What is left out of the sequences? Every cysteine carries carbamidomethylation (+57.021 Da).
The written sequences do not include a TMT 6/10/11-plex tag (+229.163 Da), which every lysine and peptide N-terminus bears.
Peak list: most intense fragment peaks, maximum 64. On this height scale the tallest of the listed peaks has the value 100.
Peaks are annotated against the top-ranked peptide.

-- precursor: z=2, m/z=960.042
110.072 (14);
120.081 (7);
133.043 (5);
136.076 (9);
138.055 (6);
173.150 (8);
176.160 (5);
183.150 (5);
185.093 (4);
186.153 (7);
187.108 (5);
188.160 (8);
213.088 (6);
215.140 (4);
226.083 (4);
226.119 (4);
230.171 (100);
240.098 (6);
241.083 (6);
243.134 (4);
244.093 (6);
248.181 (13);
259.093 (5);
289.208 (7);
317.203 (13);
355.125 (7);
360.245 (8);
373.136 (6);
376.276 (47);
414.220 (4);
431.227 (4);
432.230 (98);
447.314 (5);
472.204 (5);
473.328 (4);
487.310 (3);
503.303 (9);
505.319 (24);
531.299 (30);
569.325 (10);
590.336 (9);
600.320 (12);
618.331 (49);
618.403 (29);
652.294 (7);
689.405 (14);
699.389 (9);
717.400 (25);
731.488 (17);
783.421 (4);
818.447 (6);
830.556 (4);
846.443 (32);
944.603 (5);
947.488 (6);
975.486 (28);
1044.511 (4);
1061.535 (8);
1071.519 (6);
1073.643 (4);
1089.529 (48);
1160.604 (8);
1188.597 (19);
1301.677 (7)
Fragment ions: y1 376.276, y2 505.319, y3 618.403, y4 731.488, y5 830.556, y6 944.603, y7 1073.643, b1 317.203, b2 432.230, b3 531.299, b4 618.331, b5 717.400, b6 846.443, b7 975.486, b8 1089.529, b9 1188.597, b10 1301.677, y2-H2O 487.310, b2-H2O 414.220, b4-H2O 600.320, b5-H2O 699.389, b8-H2O 1071.519, a1 289.208, a3 503.303, a4 590.336, a5 689.405, a6 818.447, a7 947.488, a8 1061.535, a9 1160.604, int. VS 187.108, int. LE-CO 215.140, int. EN-H2O 226.083, int. EE-H2O 241.083, int. LE 243.134, int. EN 244.093, int. EE 259.093, int. EEN-H2O 355.125, int. EEN 373.136, int. VEEN 472.204, whole tag 230.171
Match: SN[+0.9840]VSVEENVILEK - 99%
Elemental formula: C78[13C]8H145N17[15N]2O29
Theoretical neutral mass: 1918.0665 Da
Backbone bonds with an ion: 12 of 12
Source protein: Embigin (Emb, P21995)
Protein positions: 69-81
Protein's organism: Mus musculus
Residues the ladder does not order: none

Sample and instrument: Sample species: Mus musculus. Conditions of this sample: strain: C57BL/6J; material: pancreatic islets.